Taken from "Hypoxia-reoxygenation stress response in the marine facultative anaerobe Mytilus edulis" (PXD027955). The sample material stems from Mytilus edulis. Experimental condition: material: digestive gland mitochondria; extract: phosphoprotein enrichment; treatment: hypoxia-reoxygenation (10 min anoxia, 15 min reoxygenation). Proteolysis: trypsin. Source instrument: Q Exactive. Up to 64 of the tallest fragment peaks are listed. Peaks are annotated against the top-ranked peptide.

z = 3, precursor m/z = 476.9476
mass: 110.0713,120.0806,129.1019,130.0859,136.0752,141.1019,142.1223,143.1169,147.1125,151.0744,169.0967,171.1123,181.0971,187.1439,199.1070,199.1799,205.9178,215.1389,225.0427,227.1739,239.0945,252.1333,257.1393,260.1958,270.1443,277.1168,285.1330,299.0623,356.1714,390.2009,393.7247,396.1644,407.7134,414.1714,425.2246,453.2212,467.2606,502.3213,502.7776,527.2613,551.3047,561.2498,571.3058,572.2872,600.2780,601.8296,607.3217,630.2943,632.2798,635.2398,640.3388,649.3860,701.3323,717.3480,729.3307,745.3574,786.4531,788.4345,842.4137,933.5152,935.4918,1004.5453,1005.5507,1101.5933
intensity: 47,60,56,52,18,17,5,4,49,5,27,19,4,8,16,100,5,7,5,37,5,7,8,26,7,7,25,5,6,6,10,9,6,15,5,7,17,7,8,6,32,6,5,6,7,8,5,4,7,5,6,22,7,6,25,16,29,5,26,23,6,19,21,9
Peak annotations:
m/z 199.1799: a2
m/z 120.0806: imm(F)
m/z 129.1019: y1-H2O
m/z 130.0859: y1-NH3
m/z 147.1125: y1
m/z 110.0713: imm(H)
m/z 227.1739: b2
m/z 551.3047: y9^2
m/z 786.4531: y6
m/z 169.0967: internal PA
m/z 260.1958: y2
m/z 285.1330: internal FH
m/z 729.3307: internal PAFHFE
m/z 933.5152: y7
m/z 649.3860: y5
m/z 1005.5507: y8 iso1
m/z 171.1123: internal TP-CO
m/z 1004.5453: y8
m/z 467.2606: y7^2
m/z 141.1019: internal PA-CO
m/z 199.1070: internal TP
m/z 414.1714: internal HFE
m/z 393.7247: y6^2
m/z 1101.5933: y9
m/z 396.1644: internal HFE-H2O
m/z 187.1439: y3^2
m/z 502.7776: y8^2
m/z 257.1393: internal FH-CO
m/z 601.8296: y10^2
m/z 502.3213: y4
m/z 252.1333: internal TPA-H2O
m/z 453.2212: internal PAFH
m/z 215.1389: internal LT
m/z 277.1168: internal FE
m/z 270.1443: internal TPA
m/z 527.2613: internal HFEI
m/z 390.2009: internal FEI
m/z 356.1714: internal AFH
m/z 181.0971: internal TP-H2O
ID: LLTPAFHFEILK
Reliability: 99%
Other possibilities: none in contention
PTMs: none; Chemical formula: C71H109N15O16; Calculated mass: 1427.8177 Da; Intensity explained: 83%; Bonds covered: 10 of 11; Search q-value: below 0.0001; Order taken from the database: none